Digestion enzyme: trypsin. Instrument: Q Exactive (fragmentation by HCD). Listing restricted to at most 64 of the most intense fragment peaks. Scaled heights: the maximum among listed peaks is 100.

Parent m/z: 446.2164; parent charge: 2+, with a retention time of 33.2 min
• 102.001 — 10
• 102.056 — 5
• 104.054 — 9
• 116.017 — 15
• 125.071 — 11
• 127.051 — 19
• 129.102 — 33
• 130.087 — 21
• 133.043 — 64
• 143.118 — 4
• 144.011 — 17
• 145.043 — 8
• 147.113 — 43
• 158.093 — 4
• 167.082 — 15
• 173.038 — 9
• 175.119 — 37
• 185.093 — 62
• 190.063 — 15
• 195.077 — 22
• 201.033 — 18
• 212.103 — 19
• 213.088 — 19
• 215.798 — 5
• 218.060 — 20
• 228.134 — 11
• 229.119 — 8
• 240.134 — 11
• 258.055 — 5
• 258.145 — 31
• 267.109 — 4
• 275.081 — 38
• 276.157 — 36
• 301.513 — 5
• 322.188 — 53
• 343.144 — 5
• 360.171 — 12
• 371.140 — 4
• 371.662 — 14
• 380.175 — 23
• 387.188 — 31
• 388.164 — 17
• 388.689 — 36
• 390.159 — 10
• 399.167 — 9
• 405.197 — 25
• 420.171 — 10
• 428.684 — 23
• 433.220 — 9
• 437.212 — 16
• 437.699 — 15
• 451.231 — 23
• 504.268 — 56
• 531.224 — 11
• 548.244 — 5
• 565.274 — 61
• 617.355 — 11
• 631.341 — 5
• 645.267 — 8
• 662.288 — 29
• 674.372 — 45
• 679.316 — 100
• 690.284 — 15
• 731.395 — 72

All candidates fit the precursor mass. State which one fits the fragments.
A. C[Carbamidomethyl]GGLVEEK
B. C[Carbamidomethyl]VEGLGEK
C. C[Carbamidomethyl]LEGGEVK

It is A, C[Carbamidomethyl]GGLVEEK.

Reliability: very high, 99%
Fragment assignments: 731.395: y7, 133.043: a1, 504.268: y4, 674.372: y6, 147.113: y1, 275.081: b3, 276.157: y2, 129.102: y1-H2O, 258.145: y2-H2O, 387.188: y3-H2O, 405.197: y3, 130.087: y1-NH3, 218.060: b2, 388.164: b4, 437.212: parent-H2O^2, 190.063: a2, 437.699: parent-NH3^2, 360.171: a4, 228.134: int GGL, 617.355: y5, 102.056: immonium E